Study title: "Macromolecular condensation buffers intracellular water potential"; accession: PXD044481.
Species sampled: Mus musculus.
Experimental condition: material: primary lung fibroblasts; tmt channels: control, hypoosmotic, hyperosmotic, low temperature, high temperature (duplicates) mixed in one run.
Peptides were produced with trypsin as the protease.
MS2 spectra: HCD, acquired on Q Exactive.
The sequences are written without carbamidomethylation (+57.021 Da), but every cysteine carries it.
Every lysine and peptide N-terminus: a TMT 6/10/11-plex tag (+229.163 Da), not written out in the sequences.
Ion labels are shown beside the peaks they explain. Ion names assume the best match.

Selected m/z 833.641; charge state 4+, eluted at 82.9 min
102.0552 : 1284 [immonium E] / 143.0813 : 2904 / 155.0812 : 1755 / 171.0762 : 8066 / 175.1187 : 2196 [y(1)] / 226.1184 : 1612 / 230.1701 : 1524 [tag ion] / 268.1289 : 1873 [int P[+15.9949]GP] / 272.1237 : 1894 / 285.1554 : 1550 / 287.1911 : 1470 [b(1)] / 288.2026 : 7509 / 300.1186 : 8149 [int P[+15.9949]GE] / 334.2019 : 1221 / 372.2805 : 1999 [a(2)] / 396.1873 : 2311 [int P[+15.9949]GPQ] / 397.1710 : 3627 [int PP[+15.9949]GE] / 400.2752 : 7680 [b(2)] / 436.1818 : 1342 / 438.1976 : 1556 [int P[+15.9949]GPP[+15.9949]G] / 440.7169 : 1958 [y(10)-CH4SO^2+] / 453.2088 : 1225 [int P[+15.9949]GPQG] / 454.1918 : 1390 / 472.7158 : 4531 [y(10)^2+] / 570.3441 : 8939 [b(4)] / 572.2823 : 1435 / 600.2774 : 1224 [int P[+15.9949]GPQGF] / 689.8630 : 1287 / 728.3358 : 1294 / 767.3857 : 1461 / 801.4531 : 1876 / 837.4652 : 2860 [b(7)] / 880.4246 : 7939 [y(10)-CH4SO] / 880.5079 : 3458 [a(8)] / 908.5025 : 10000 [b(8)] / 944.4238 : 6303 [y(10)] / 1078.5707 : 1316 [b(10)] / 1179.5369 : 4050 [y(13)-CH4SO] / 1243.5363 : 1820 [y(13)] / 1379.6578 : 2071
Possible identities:
1. GLP[+15.9949]GPP[+15.9949]GAP[+15.9949]GPQGFQGPP[+15.9949]GEP[+15.9949]GEP[+15.9949]GGSGPM[+15.9949]GPR: unlikely
Observed mass: 3330.535 Da